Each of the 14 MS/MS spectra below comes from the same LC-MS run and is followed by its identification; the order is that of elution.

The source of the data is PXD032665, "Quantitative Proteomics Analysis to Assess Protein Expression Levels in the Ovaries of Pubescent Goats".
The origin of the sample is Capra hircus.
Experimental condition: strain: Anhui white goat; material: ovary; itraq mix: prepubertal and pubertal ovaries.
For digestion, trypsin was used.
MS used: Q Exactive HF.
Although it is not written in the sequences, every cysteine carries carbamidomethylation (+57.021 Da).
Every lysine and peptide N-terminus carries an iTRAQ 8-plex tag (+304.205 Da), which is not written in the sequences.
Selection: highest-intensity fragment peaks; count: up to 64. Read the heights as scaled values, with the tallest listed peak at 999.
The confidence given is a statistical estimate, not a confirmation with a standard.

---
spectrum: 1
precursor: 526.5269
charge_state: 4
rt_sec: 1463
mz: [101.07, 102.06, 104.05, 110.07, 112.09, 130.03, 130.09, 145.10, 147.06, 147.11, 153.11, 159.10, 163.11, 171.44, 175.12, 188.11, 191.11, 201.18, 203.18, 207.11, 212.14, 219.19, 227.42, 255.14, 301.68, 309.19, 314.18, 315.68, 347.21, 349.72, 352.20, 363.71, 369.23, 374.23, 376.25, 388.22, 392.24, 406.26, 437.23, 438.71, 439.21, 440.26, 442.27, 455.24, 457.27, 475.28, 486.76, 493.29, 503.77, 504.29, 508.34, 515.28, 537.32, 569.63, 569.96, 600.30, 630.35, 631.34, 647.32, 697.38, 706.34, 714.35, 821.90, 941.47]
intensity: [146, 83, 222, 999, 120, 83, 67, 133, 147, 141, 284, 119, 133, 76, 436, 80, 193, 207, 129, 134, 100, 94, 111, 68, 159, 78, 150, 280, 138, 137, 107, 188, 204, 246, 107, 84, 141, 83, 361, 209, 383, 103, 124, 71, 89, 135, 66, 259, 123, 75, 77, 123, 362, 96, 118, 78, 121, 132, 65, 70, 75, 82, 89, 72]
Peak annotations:
175.12,y1+ +R
369.23,y3+ +PP
440.26,y4+ +A
537.32,y5+ +P
347.21,y6++ +R
455.24,y8++ +TD
503.77,y9++ +P
388.22,y10+++ +R
392.24,b1+ +S
697.38,b4+ +FGT
941.47,b6+ +ED
255.14,y2-NH3+
352.20,y3-NH3+
102.06,Imm-E
112.09,Imm-R-NH3
Top hit: SFGTEDRPTDRPAPPR
Conf.: confident
Alternative assignments: none in contention
Molecular formula: C83[13C]7H143N28[15N]O29
Precursor mass error: -1.3 ppm

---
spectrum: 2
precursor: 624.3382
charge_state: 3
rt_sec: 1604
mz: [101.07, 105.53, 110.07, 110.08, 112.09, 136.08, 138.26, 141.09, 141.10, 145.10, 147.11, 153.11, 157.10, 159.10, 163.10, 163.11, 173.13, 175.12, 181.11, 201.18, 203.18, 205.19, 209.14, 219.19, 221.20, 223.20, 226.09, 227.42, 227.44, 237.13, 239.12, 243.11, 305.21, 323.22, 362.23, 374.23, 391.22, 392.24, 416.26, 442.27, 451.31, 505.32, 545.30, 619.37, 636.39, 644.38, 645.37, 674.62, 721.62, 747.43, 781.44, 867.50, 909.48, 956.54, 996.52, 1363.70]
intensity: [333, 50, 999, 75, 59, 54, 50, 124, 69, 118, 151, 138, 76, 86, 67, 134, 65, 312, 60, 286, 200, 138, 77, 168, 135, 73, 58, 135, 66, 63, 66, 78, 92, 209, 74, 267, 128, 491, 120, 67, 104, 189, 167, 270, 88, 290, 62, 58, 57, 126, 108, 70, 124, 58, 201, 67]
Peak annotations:
175.12,y1+ +R
416.26,y3+ +LQ
545.30,y4+ +E
644.38,y5+ +V
781.44,y6+ +H
391.22,y6++
909.48,y8+ +GA
996.52,y9+ +S
392.24,b1+ +S
505.32,b2+ +I
619.37,b3+ +N
747.43,b4+ +Q
209.14,internal HV-CO
237.13,internal HV
243.11,internal NQ
101.07,Imm-Q
110.07,Imm-H
112.09,Imm-R-NH3
Top hit: SINQQSGAHVELQR
Conf.: confident
Alternative assignments: none in contention
Molecular formula: C71[13C]7H131N26[15N]O26
Precursor mass error: -1.9 ppm

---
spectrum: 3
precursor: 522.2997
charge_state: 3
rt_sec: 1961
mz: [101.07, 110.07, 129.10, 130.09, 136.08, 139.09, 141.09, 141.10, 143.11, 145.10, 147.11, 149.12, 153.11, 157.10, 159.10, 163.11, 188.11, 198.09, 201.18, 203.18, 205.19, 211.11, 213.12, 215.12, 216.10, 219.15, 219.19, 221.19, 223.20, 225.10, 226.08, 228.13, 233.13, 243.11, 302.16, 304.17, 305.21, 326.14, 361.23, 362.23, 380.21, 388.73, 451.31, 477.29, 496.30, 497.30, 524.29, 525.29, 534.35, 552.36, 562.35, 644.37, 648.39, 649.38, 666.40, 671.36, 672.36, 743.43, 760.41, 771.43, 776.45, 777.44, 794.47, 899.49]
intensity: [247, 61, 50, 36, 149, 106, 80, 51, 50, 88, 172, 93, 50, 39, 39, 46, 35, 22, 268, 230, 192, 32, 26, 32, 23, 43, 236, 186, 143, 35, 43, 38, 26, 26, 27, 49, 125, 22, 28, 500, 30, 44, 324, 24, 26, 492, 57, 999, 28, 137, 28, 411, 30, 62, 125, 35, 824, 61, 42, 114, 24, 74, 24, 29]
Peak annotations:
451.31,y1+ +K
552.36,y2+ +T
666.40,y3+ +N
794.47,y4+ +Q
362.23,b1+ +G
525.29,b2+ +Y
672.36,b3+ +F
771.43,b4+ +V
899.49,b5+ +Q
534.35,y2-H2O+
648.39,y3-H2O+
649.38,y3-NH3+
776.45,y4-H2O+
777.44,y4-NH3+
388.73,y4-H2O++
497.30,a2+
644.37,a3+
743.43,a4+
198.09,internal NT-H2O
216.10,internal NT
243.11,internal QN
101.07,Imm-Q
136.08,Imm-Y
305.21,whole tag
Top hit: GYFVQNTK
Conf.: confident
Alternative assignments: none in contention
Molecular formula: C58[13C]14H113N17[15N]2O19
Precursor mass error: -6.2 ppm

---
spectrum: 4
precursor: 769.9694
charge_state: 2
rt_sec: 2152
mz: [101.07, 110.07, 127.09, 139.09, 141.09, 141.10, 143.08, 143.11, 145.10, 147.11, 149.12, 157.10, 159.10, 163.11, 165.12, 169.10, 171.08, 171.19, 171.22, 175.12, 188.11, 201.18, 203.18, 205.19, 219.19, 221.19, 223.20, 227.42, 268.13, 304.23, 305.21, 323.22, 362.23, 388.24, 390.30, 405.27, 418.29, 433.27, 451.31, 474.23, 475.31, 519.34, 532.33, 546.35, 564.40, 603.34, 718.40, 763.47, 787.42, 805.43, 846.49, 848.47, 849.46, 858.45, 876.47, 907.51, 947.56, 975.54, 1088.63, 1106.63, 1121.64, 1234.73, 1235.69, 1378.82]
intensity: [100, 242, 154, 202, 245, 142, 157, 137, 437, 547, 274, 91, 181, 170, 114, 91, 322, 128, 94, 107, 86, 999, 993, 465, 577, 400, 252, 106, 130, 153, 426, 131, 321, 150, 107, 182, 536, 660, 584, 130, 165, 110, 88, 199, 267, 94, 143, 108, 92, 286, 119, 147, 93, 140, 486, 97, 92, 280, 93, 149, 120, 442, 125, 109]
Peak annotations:
451.31,y1+ +K
564.40,y2+ +L
1121.64,y9+
418.29,b1+ +L
475.31,b2+ +G
532.33,b3+ +G
718.40,b5+ +GE
805.43,b6+ +S
876.47,b7+ +A
975.54,b8+ +V
1088.63,b9+ +L
787.42,b6-H2O+
858.45,b7-H2O+
390.30,a1+
848.47,a7+
305.21,whole tag
Top hit: LGGGESAVLK
Conf.: confident
Alternative assignments: none in contention
Molecular formula: C54[13C]14H119N17[15N]2O20
Precursor mass error: -3.0 ppm

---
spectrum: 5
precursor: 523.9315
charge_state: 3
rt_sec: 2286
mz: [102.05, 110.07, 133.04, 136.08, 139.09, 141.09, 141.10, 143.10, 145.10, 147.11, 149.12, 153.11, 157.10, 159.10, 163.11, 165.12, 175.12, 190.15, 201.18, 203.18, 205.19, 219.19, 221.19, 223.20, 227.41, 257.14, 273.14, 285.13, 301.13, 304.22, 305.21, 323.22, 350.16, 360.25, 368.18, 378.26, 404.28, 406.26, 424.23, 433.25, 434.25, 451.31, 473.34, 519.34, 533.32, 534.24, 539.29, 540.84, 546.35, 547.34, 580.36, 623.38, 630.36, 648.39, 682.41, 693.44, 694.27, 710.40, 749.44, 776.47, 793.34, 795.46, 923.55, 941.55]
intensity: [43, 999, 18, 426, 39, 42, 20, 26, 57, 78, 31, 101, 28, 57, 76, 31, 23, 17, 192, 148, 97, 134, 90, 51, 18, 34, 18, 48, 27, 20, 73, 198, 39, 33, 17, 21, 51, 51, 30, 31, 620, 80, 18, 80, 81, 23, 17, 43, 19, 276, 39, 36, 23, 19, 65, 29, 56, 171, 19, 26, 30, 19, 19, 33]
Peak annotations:
175.12,y1+ +R
534.24,y4+ +AQC
694.27,y5+ +C
793.34,y6+ +V
404.28,b1+ +V
533.32,b2+ +E
102.05,Imm-E
133.04,Imm-C(cam)
Top hit: VEPFVCAQCR
Conf.: fairly confident
Alternative assignments: none in contention
Molecular formula: C60[13C]7H108N19[15N]O19S2
Precursor mass error: -1.2 ppm

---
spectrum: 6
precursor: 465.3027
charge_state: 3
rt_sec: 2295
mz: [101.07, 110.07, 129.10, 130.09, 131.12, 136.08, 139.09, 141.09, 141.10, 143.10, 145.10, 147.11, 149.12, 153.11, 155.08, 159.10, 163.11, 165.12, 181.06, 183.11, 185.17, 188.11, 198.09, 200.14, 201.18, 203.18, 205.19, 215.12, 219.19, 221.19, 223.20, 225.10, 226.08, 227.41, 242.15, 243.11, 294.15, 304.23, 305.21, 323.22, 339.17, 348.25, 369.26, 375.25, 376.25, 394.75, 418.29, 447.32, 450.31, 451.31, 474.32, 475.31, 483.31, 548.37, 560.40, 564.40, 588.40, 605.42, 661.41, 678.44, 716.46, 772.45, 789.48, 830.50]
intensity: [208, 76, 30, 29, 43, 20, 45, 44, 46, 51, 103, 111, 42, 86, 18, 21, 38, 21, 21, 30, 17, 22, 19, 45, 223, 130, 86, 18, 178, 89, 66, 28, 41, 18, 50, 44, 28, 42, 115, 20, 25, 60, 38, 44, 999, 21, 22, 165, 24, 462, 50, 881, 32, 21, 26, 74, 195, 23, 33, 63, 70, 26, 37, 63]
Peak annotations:
451.31,y1+ +K
564.40,y2+ +L
678.44,y3+ +N
376.25,b1+ +A
475.31,b2+ +V
588.40,b3+ +L
716.46,b4+ +Q
830.50,b5+ +N
661.41,y3-NH3+
789.48,y4-NH3+
348.25,a1+
447.32,a2+
560.40,a3+
242.15,internal LQ
243.11,internal QN
101.07,Imm-Q
305.21,whole tag
Top hit: AVLQNLK
Conf.: confident
Alternative assignments: none in contention
Molecular formula: C49[13C]14H112N16[15N]2O16
Precursor mass error: -3.7 ppm

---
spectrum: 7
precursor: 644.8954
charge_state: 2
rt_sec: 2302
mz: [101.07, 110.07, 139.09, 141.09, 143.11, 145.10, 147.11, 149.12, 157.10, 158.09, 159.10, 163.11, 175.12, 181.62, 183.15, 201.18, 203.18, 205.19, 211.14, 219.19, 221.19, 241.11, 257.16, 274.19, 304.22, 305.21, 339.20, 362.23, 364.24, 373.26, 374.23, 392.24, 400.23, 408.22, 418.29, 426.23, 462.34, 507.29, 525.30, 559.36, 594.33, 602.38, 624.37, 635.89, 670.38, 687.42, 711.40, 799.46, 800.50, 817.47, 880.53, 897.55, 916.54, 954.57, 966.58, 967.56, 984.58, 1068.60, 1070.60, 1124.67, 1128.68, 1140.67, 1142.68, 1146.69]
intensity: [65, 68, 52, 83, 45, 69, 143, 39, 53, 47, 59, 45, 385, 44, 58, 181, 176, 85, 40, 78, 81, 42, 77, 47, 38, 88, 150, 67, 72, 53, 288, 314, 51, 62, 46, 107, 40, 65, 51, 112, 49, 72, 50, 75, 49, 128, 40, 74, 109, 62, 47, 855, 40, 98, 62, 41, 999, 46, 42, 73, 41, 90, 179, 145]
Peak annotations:
175.12,y1+ +R
274.19,y2+ +V
373.26,y3+ +V
559.36,y5+ +SV
687.42,y6+ +Q
800.50,y7+ +L
897.55,y8+ +P
392.24,b1+ +S
602.38,b3+ +PL
817.47,b5+ +QS
916.54,b6+ +V
158.09,y1-NH3+
257.16,y2-NH3+
670.38,y6-NH3+
880.53,y8-NH3+
799.46,b5-H2O+
635.89,precursor-H2O++
339.20,internal PLQ
426.23,internal PLQS
525.30,internal PLQSV
624.37,internal PLQSVV
101.07,Imm-Q
Top hit: SPLQSVVVR
Conf.: confident
Alternative assignments: none in contention
Molecular formula: C50[13C]7H101N16[15N]O16
Precursor mass error: -4.3 ppm

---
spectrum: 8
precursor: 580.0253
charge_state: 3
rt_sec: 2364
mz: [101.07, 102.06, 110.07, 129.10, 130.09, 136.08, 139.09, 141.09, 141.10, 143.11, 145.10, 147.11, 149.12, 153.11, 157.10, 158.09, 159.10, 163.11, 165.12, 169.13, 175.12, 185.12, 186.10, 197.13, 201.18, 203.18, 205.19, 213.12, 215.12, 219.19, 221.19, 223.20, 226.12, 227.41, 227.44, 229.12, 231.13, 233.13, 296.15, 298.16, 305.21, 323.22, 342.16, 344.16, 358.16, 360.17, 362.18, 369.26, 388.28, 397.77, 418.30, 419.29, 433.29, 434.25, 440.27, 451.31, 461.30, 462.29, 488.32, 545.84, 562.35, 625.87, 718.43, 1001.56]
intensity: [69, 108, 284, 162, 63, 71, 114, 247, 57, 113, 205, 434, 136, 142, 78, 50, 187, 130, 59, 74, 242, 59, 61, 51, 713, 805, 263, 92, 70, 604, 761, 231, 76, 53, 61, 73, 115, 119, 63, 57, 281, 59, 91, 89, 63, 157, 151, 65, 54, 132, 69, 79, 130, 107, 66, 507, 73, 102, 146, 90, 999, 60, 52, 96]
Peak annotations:
175.12,y1+ +R
488.32,y4+ +TVL
1001.56,y9+
369.26,b1++ +K
397.77,b2++ +G
462.29,b3++ +E
625.87,b6++ +IVD
158.09,y1-NH3+
102.06,Imm-E
305.21,whole tag
Top hit: KGEIVDTVLR
Conf.: fairly confident
Alternative assignments: none in contention
Molecular formula: C63[13C]14H136N20[15N]2O22
Precursor mass error: -4.0 ppm

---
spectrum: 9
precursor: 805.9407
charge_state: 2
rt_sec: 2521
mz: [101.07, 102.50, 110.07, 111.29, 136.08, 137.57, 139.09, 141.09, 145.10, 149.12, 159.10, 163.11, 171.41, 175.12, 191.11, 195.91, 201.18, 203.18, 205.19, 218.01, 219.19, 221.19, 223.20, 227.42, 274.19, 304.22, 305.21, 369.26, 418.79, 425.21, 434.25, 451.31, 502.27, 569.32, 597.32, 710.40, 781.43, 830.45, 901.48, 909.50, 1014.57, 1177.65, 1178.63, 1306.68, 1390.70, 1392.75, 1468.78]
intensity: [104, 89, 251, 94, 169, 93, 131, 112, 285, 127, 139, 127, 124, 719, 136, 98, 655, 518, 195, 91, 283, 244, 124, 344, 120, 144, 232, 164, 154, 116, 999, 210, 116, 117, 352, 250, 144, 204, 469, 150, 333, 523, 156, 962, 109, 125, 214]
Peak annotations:
175.12,y1+ +R
274.19,y2+ +V
502.27,y4+ +NN
830.45,y7+ +QLS
901.48,y8+ +A
1014.57,y9+ +L
1177.65,y10+ +Y
434.25,b1+ +E
597.32,b2+ +Y
710.40,b3+ +L
781.43,b4+ +A
909.50,b5+ +Q
569.32,a2+
101.07,Imm-Q
136.08,Imm-Y
Top hit: EYLAQLSNNVR
Conf.: confident
Alternative assignments: none in contention
Molecular formula: C63[13C]7H115N20[15N]O22
Precursor mass error: -3.9 ppm

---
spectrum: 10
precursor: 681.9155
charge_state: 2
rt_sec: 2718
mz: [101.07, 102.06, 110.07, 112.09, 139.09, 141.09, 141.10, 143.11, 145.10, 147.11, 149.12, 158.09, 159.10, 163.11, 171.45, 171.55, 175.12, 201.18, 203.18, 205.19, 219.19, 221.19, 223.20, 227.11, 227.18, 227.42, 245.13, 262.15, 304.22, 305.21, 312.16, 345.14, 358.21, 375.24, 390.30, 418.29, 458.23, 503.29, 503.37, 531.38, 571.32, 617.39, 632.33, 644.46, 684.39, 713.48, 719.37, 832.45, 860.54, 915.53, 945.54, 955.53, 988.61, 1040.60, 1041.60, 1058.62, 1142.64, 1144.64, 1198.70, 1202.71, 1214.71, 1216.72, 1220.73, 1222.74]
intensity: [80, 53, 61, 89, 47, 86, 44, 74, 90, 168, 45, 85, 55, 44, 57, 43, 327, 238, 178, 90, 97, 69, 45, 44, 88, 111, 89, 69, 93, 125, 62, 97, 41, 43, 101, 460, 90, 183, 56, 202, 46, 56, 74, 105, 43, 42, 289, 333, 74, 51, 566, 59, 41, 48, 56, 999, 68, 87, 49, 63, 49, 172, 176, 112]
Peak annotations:
175.12,y1+ +R
262.15,y2+ +S
375.24,y3+ +L
503.29,y4+ +Q
632.33,y5+ +E
719.37,y6+ +S
832.45,y7+ +L
945.54,y8+ +L
418.29,b1+ +L
531.38,b2+ +L
644.46,b3+ +L
860.54,b5+ +SE
988.61,b6+ +Q
158.09,y1-NH3+
245.13,y2-NH3+
358.21,y3-NH3+
713.48,b4-H2O+
390.30,a1+
227.18,internal LL
345.14,internal SEQ
458.23,internal LSEQ
101.07,Imm-Q
102.06,Imm-E
112.09,Imm-R-NH3
Top hit: LLLSEQLSR
Conf.: confident
Alternative assignments: none in contention
Molecular formula: C53[13C]7H107N16[15N]O18
Precursor mass error: -1.5 ppm

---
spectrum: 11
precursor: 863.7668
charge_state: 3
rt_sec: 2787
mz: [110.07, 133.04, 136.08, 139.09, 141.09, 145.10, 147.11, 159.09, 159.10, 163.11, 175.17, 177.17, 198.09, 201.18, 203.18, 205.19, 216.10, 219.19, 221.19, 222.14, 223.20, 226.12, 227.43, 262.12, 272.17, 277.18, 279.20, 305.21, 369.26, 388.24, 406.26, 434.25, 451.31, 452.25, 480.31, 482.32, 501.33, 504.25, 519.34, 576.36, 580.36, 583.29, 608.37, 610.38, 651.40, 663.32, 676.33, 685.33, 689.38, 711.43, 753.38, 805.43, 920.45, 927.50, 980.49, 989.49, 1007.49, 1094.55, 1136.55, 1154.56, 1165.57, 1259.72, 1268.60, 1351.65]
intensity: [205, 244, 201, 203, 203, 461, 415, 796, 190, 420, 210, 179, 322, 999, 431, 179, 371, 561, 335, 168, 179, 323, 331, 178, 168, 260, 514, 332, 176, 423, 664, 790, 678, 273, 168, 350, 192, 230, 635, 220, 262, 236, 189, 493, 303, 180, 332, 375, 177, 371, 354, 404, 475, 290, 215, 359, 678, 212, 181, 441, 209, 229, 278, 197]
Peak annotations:
451.31,y1+ +K
580.36,y2+ +E
651.40,y3+ +A
452.25,b1+ +M[+15.9949]
753.38,b4+ +VSD
980.49,b6+ +IN
1094.55,b7+ +N
1165.57,b8+ +A
1351.65,b9+ +W
689.38,b4-CH4SO+
133.04,Imm-C(cam)
159.09,Imm-W
305.21,whole tag
Top hit: M[+15.9949]VSDINNAWGCLEQAEK
Conf.: confident
Alternative assignments: none in contention
Molecular formula: C96[13C]14H177N29[15N]2O36S2
Precursor mass error: -1.5 ppm

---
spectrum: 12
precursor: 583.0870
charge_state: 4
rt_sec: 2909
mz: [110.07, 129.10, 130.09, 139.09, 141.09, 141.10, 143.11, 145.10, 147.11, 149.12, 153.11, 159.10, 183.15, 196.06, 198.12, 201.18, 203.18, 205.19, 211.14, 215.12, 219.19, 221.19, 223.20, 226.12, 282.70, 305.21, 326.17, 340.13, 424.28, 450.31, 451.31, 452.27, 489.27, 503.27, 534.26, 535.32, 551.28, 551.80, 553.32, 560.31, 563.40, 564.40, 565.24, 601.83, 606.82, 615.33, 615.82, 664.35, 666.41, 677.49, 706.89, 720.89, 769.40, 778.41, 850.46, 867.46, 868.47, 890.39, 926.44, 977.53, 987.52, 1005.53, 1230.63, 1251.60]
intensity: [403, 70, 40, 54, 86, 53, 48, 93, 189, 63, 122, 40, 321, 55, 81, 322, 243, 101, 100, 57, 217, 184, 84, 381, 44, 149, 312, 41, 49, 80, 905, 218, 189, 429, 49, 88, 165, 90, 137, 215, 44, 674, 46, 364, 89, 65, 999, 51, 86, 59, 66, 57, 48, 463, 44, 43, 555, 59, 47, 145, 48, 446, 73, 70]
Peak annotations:
451.31,y1+ +K
564.40,y2+ +L
282.70,y2++
677.49,y3+ +L
553.32,b2+ +FT
666.41,b3+ +I
868.47,b5+ +SD
1005.53,b6+ +H
503.27,b6++
551.80,b7++ +P
1230.63,b8+ +Q
615.82,b8++
664.35,b9++ +P
720.89,b10++ +I
778.41,b11++ +D
535.32,b2-H2O+
850.46,b5-H2O+
987.52,b6-H2O+
606.82,b8-H2O++
769.40,b11-H2O++
424.28,a1+
977.53,a6+
183.15,internal PI-CO
198.12,internal PQ-CO
211.14,internal PI
226.12,internal PQ
326.17,internal PID
340.13,internal SDH
110.07,Imm-H
Top hit: FTISDHPQPIDPLLK
Conf.: confident
Alternative assignments: none in contention
Molecular formula: C94[13C]14H173N25[15N]2O29
Precursor mass error: -4.9 ppm

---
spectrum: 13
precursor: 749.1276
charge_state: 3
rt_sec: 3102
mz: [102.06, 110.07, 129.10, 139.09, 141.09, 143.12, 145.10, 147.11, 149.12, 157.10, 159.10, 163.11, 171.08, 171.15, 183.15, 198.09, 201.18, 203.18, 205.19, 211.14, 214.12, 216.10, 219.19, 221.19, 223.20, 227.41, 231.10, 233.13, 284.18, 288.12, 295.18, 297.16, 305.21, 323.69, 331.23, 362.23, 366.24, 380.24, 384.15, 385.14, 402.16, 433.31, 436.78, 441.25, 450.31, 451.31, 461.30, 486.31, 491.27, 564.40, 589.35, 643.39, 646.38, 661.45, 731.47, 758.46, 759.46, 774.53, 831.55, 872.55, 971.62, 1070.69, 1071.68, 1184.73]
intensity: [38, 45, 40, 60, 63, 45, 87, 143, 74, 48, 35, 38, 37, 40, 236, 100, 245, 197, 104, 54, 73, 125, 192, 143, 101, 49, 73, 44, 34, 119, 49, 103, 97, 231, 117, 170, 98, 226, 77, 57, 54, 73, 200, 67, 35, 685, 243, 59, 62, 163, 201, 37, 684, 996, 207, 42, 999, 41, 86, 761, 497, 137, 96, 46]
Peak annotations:
451.31,y1+ +K
564.40,y2+ +I
661.45,y3+ +P
331.23,y3++
774.53,y4+ +I
831.55,y5+ +G
362.23,b1+ +G
461.30,b2+ +V
589.35,b3+ +Q
646.38,b4+ +G
759.46,b5+ +I
872.55,b6+ +I
971.62,b7+ +V
1070.69,b8+ +V
1184.73,b9+ +N
433.31,a2+
731.47,a5+
183.15,internal IP-CO
198.09,internal NT-H2O
211.14,internal IP
214.12,internal VN
216.10,internal NT
231.10,internal TE
288.12,internal TEG
102.06,Imm-E
305.21,whole tag
Top hit: GVQGIIVVNTEGIPIK
Conf.: confident
Alternative assignments: none in contention
Molecular formula: C88[13C]14H177N25[15N]2O28
Precursor mass error: -2.5 ppm

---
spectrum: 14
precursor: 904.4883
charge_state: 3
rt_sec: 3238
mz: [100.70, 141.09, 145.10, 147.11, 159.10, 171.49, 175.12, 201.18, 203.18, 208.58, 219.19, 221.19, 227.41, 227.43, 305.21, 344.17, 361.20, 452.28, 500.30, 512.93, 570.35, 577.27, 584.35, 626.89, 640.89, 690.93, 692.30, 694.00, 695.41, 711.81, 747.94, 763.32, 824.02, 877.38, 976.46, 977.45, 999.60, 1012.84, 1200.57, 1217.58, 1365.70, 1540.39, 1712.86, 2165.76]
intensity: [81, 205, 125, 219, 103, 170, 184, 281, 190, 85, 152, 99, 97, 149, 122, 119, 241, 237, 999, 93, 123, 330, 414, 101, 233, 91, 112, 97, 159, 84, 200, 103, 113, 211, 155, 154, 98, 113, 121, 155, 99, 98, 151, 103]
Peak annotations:
175.12,y1+ +R
361.20,y2+ +W
577.27,y4+ +SE
692.30,y5+ +D
763.32,y6+ +A
877.38,y7+ +N
976.46,y8+ +V
1217.58,y10+ +QL
1712.86,y15+
452.28,b1+ +F
999.60,b3+ +KD
500.30,b3++
584.35,b5++ +PA
640.89,b6++ +L
747.94,b8++ +VD
344.17,y2-NH3+
1200.57,y10-NH3+
Top hit: FKDPALVDQLVNADSEWR
Conf.: confident
Alternative assignments: none in contention
Molecular formula: C108[13C]14H191N31[15N]2O36
Precursor mass error: -4.0 ppm